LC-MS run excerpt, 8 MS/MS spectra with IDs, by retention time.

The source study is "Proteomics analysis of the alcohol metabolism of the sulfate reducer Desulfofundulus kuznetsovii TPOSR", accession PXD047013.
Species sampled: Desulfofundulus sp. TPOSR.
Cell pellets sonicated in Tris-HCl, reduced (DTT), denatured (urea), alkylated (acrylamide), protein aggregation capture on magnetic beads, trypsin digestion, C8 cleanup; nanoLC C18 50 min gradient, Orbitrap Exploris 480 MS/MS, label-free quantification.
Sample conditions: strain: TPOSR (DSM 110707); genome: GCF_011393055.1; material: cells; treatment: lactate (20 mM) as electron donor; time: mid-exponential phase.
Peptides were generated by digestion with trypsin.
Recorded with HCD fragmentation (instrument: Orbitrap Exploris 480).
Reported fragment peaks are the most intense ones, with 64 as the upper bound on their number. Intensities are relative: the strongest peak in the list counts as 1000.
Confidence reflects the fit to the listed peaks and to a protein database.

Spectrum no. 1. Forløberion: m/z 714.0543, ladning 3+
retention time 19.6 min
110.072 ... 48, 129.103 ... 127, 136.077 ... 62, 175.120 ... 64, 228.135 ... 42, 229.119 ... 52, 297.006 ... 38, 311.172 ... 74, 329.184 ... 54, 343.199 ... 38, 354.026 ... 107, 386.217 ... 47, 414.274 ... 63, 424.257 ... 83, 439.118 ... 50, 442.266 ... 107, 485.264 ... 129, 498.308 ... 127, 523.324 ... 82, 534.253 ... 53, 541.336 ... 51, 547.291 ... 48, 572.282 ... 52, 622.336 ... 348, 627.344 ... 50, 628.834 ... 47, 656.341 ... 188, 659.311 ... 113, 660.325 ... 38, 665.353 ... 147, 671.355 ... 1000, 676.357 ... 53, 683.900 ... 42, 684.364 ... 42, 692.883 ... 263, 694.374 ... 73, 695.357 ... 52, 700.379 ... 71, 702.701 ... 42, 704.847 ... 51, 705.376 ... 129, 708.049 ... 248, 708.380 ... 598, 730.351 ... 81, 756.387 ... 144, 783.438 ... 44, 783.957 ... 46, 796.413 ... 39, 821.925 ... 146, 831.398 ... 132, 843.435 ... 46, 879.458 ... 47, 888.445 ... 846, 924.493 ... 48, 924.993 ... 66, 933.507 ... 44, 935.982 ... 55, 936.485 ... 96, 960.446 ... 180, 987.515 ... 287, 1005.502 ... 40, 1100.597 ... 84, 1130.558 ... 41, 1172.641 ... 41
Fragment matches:
y12 2+ 692.883
y14 2+ +EE 821.925
y16 2+ +LD 935.982
y17 3+ +R 676.357
b4 498.308
b5 +E 627.344
b6 +E 756.387
b8 2+ +GR 485.264
b13 2+ 783.438
y1-H2O 129.103
y12-NH3 2+ 684.364
y17-NH3 2+ 1005.502
b16-NH3 2+ 924.493
parent-H2O 3+ 708.049
parent-NH3 3+ 708.380
b16-NH3 2+ isotope 924.993
y16 2+ isotope 936.485
Leading candidate: IRLDEEGRLVVERPSDEK, probable
Chemical formula: C90H154N28O32
From protein: Large ribosomal subunit protein uL6 (rplF, A0A1M6G997)
Apparently also in the isolation window: VGATIVPASVGNSEK [z=2] - b3 228.135, b4 329.184, b5 442.266, y5 534.253, b6 541.336, y9 888.445, y10 987.515, y11 1100.597

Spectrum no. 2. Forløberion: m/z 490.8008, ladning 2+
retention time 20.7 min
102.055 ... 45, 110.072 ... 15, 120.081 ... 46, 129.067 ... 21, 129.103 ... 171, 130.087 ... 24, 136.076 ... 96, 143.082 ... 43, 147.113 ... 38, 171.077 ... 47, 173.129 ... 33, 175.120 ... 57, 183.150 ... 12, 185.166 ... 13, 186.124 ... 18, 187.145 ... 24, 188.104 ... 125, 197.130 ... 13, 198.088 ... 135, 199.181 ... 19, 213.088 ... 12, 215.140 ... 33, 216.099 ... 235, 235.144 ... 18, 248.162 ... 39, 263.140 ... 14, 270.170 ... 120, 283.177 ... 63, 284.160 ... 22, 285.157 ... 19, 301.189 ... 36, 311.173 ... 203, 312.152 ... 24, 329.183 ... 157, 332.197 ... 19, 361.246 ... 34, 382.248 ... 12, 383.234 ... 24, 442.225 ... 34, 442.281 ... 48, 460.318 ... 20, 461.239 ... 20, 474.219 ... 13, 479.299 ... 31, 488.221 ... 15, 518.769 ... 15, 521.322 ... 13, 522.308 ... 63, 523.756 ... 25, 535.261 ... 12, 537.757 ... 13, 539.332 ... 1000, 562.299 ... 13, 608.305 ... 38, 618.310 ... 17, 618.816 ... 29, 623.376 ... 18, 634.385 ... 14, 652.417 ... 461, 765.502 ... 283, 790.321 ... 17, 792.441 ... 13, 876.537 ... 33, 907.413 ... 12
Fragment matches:
y1 +R 175.120
y4 +PVA 442.281
y5 +P 539.332
y5 2+ 270.170
y6 +I 652.417
y7 +I 765.502
b2 +NT 216.099
b3 +I 329.183
y5-NH3 522.308
b2-H2O 198.088
b3-H2O 311.173
a2 188.104
a3 301.189
int(TI-CO) 187.145
int(PV) 197.130
int(TI) 215.140
Leading candidate: NTIIPPVAR, confident
Chemical formula: C44H77N13O12
From protein: phosphoenolpyruvate carboxykinase (ATP) (SAMN02745219_01648, A0A1M6G6F9)

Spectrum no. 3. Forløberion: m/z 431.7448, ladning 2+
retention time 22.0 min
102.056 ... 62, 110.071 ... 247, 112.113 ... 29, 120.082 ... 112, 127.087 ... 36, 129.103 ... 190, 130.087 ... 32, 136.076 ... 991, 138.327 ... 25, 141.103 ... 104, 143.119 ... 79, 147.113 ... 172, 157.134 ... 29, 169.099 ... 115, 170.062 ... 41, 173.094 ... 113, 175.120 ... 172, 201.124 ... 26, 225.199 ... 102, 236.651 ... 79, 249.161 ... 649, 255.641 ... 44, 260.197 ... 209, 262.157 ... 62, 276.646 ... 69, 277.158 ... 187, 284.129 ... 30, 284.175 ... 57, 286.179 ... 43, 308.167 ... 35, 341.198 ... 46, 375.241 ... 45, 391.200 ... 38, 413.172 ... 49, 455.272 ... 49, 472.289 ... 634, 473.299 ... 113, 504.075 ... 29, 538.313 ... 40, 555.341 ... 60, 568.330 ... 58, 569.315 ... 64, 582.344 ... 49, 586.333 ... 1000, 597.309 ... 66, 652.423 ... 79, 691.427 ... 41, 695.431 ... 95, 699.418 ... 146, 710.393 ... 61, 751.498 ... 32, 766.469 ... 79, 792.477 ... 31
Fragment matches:
y1 +R 175.120
y2 +S 262.157
y3 +L 375.241
y4 +P 472.289
y4 2+ 236.651
y5 +N 586.333
y6 +L 699.418
b2 +YL 277.158
b3 +N 391.200
y4-NH3 455.272
y5-H2O 568.330
y5-NH3 569.315
a2 249.161
int(LS) 201.124
immonium Y 136.076
Leading candidate: YLNPLSR, probable
Chemical formula: C39H63N11O11
From protein: Polyprenyl synthetase (SAMN02745219_02525, A0A1M6J6G8)

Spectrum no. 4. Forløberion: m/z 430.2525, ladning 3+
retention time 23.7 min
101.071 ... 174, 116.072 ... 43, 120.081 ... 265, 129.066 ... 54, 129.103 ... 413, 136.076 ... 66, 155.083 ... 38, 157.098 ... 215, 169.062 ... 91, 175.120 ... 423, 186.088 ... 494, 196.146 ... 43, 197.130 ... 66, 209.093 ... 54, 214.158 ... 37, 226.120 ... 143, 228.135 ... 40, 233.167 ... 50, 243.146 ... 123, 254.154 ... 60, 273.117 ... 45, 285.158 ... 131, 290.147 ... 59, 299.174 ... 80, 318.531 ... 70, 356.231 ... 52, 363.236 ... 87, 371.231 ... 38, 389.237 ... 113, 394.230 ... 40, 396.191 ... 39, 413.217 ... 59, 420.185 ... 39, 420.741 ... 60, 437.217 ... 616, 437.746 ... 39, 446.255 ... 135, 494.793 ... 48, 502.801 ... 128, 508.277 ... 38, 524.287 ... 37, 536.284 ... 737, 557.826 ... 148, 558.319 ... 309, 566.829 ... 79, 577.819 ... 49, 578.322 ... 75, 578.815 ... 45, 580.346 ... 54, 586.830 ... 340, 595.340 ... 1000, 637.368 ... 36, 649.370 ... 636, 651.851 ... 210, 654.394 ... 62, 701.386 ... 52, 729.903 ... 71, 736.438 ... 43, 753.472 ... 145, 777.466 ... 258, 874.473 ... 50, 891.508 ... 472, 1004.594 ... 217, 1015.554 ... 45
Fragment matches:
y1 +R 175.120
y2 +D 290.147
y3 +F 437.217
y4 +V 536.284
y5 +L 649.370
y6 +K 777.466
y6 2+ 389.237
y7 +N 891.508
y7 2+ 446.255
y8 +I 1004.594
y8 2+ 502.801
y9 2+ +Q 566.829
y10 2+ +G 595.340
b2 +VG 157.098
b3 +Q 285.158
b7 753.472
y3-NH3 420.185
y7-NH3 2+ 437.746
y9-NH3 2+ 558.319
y10-NH3 2+ 586.830
b7-NH3 736.438
a2 129.103
int(GQ) 186.088
int(IN) 228.135
int(NK) 243.146
int(GQI) 299.174
int(INK) 356.231
int(GQIN) 413.217
immonium Q 101.071
immonium F 120.081
Leading candidate: VGQINKLVFDR, confident
Chemical formula: C58H97N17O16
From protein: CO-methylating acetyl-CoA synthase corrinoid iron-sulfur protein large subunit (SAMN02745219_00979, A0A1M6DNA6)

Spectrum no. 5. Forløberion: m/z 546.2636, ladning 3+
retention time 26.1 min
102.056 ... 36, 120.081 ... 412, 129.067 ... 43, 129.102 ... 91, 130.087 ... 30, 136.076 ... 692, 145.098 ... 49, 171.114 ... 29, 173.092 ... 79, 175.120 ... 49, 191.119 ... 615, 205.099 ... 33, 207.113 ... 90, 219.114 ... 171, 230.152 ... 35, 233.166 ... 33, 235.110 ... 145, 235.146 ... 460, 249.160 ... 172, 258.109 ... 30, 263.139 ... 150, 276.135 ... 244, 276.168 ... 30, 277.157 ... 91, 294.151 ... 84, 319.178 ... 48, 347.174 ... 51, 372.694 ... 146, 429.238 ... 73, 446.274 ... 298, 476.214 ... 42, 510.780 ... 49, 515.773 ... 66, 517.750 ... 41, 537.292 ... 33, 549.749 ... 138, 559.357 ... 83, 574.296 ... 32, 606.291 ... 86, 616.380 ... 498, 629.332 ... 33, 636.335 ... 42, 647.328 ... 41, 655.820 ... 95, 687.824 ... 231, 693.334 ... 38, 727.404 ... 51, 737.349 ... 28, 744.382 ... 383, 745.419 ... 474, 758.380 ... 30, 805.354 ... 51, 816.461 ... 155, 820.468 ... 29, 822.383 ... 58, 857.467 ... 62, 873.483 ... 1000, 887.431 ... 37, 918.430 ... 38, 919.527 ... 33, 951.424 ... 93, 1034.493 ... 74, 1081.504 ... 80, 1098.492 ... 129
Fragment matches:
y2 +M[+15.9949]K 294.151
y6 693.334
y6 2+ 347.174
y7 +E 822.383
y8 +E 951.424
y8 2+ 476.214
y9 +F 1098.492
y9 2+ 549.749
y10 2+ +L 606.291
y11 2+ +Y 687.824
y12 2+ +V 737.349
b2 +YV 263.139
y1-H2O 129.102
y1-NH3 130.087
y2-CH4SO 230.152
y7-CH4SO 758.380
y7-NH3 805.354
y9-CH4SO 1034.493
y9-CH4SO 2+ 517.750
y10-CH4SO 2+ 574.296
y11-CH4SO 2+ 655.820
a2 235.146
immonium E 102.056
immonium F 120.081
immonium Y 136.076
Leading candidate: YVYLFEEGRADM[+15.9949]K, confident
Chemical formula: C74H109N17O23S
From protein: Pyruvate, phosphate dikinase (SAMN02745219_00017, A0A1M6A5N3)

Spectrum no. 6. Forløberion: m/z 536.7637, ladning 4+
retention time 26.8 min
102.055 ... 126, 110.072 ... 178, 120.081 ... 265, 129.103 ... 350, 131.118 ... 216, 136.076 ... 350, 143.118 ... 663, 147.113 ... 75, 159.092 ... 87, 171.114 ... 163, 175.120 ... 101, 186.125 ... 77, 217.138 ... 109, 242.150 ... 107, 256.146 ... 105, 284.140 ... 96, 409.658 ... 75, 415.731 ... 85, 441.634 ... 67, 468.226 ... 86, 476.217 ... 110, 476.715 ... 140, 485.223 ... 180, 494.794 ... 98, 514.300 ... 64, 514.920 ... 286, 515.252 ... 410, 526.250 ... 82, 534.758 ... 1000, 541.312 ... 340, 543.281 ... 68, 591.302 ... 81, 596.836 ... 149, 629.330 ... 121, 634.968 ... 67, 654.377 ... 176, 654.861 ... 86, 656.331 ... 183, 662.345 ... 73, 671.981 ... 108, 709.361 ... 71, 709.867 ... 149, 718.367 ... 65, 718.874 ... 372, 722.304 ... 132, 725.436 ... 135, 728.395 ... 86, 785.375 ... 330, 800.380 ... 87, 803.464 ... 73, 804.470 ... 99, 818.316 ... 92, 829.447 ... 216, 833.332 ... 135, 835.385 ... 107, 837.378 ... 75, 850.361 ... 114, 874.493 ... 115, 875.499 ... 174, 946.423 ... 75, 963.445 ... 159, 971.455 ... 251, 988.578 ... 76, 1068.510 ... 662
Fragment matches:
y5 656.331
y6 +E 785.375
y7 +W 971.455
y8 +P 1068.510
y8 2+ 534.758
y9 2+ +I 591.302
y15 3+ 634.968
b2 +LQ 242.150
b7 800.380
b8 +Y 963.445
b8-NH3 946.423
immonium E 102.055
immonium H 110.072
immonium Y 136.076
immonium W 159.092
Leading candidate: LQGKEDEYIPWEMRHNV, probable
Chemical formula: C95H142N26O29S
From protein: Uncharacterized protein (GFC01_15605, A0A6N7IVU3)

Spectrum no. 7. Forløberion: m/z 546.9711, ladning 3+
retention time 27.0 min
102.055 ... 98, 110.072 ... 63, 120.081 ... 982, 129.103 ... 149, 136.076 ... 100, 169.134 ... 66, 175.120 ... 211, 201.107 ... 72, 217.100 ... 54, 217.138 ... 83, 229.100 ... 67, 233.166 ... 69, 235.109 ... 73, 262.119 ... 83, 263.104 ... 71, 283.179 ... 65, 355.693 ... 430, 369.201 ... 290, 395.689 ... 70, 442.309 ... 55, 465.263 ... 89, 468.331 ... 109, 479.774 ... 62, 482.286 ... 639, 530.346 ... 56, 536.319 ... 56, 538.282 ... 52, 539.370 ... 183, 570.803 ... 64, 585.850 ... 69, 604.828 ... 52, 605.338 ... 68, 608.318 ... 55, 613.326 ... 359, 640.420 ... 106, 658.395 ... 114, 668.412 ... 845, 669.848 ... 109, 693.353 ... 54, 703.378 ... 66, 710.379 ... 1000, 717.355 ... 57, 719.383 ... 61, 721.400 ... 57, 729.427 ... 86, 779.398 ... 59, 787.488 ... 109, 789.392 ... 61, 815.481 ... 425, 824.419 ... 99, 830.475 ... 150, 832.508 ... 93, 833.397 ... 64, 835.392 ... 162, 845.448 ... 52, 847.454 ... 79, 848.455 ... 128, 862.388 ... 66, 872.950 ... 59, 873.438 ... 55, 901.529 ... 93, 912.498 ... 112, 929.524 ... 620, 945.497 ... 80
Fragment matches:
y1 +R 175.120
y3 +GH 369.201
y4 +L 482.286
y5 +M 613.326
y6 +P 710.379
y6 2+ 355.693
y7 +N 824.419
b4 468.331
b5 +A 539.370
b6 +E 668.412
b7 +F 815.481
b8 +N 929.524
b8 2+ 465.263
y6-NH3 693.353
b8-NH3 912.498
b10-NH3 2+ 570.803
a6 640.420
a7 787.488
a8 901.529
int(PM-CO) 201.107
int(PM) 229.100
int(FN) 262.119
immonium E 102.055
immonium H 110.072
immonium F 120.081
Leading candidate: VRVLAEFNPMLGHR, confident
Chemical formula: C73H119N23O18S
From protein: Pyruvate, phosphate dikinase (SAMN02745219_00017, A0A1M6A5N3)

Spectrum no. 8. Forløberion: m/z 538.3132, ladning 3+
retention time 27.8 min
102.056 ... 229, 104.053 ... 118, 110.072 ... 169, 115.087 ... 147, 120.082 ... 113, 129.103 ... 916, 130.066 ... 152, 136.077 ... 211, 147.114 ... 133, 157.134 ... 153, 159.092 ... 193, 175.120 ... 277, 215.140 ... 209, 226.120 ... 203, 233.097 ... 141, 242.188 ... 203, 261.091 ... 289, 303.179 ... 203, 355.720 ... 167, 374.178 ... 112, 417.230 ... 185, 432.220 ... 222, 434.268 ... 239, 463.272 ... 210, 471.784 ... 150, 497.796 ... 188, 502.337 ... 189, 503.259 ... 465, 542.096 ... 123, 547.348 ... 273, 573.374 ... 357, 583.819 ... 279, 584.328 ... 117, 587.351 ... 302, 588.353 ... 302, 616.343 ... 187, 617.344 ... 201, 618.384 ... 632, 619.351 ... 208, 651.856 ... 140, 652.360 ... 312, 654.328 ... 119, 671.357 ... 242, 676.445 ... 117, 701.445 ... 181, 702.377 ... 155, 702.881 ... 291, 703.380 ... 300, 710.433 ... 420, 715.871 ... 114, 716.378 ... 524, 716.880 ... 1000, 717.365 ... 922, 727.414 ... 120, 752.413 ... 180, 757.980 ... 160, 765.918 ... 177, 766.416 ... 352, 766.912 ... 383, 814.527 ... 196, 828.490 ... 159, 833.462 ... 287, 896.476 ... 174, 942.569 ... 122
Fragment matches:
y1 +K 147.114
y4 +TSV 434.268
y5 +I 547.348
y6 +A 618.384
y9 +PQV 942.569
y9 2+ 471.784
b2 +LK 242.188
b5 +ENW 671.357
b7 +PQ 896.476
y1-H2O 129.103
y8-NH3 828.490
y9-NH3 2+ 463.272
b5-NH3 654.328
immonium E 102.056
immonium W 159.092
Leading candidate: LKENWPQVAITSVK, probable
Chemical formula: C74H121N19O21
From protein: Maltodextrin phosphorylase (SAMN02745219_00188, A0A1M6AL29)